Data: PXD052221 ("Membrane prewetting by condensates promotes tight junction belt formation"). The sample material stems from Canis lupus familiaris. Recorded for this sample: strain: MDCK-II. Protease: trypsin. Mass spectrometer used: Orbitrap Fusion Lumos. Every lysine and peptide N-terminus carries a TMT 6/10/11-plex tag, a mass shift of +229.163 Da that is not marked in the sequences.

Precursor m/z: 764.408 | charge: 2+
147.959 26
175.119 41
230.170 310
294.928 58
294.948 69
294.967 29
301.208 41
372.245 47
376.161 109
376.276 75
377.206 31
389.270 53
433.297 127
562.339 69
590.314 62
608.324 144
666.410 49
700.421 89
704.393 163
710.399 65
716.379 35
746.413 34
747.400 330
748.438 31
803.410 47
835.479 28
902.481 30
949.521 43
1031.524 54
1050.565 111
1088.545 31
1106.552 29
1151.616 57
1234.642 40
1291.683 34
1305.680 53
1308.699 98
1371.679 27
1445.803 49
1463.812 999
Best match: M[+15.9949]TTNSSVEGK
Reliability: 90%
Modifications: oxidation on M1
Calculated monoisotopic mass: 1526.8016 Da
Matched intensity: 28%
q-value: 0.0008
Residues whose order the peaks leave open: S6-V7
What each peak is:
cleaved tag	230.17
y1	376.28
b1	377.21
y2	433.30
y3	562.34
b5-CH4SO	716.38
y5	748.44
b6-CH4SO	803.41
y6	835.48
b7-CH4SO	902.48
y7	949.52
b8-CH4SO	1031.52
y8	1050.57
b9-CH4SO	1088.55
y9	1151.62